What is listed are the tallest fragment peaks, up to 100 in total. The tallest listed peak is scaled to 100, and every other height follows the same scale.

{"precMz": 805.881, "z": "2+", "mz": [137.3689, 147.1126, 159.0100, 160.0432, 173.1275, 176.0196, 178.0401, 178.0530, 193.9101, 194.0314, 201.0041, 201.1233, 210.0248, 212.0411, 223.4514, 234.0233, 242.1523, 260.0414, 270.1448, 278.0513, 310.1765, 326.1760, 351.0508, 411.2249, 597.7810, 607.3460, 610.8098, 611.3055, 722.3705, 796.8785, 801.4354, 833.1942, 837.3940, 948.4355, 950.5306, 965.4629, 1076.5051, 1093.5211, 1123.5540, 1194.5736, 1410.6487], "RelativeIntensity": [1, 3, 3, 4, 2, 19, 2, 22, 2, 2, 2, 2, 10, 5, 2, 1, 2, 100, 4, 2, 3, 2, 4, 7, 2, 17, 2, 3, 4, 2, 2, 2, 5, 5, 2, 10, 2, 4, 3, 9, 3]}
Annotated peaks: y1 +K = 147.1126, y2 +Y = 310.1765, y3 +T = 411.2249, y5 +PV = 607.3460, y6 +D = 722.3705, y7 +D = 837.3940, y8 +Q = 965.4629, y9 +Q = 1093.5211, y10 +T = 1194.5736, y10++ = 597.7810, y12 +SE = 1410.6487, b2 +LS = 201.1233, y8-NH3 = 948.4355, y9-NH3 = 1076.5051, b3-H2O = 270.1448, a2 = 173.1275, prec-H2O++ = 796.8785
Suggested sequence: LSSETQQDDPVTYK
How sure: 99%
Competing matches: -
Modified residues: none; Theoretical neutral mass: 1609.7471 Da; Share of listed intensity explained: 30%; Cleavages seen: 10 of 13; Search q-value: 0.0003; Observed mass: 1609.747 Da; Termini: one end was not made by the enzyme; Order not shown by the fragments: L1-S2, S3-E4, P10-V11

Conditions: The specimen is from Mus musculus. Sample details: strain: EGFP-SSC cell line; material: spermatogonial stem cell lysate; time: 48 h differentiation co-culture; extract: biotin-streptavidin peptide pull-down, on-bead digest. Protein digestion was performed with trypsin. The instrument in this experiment was Orbitrap Fusion Lumos. The peak lists were processed by MaxQuant, which moves fragments of known charge to their 1+ m/z.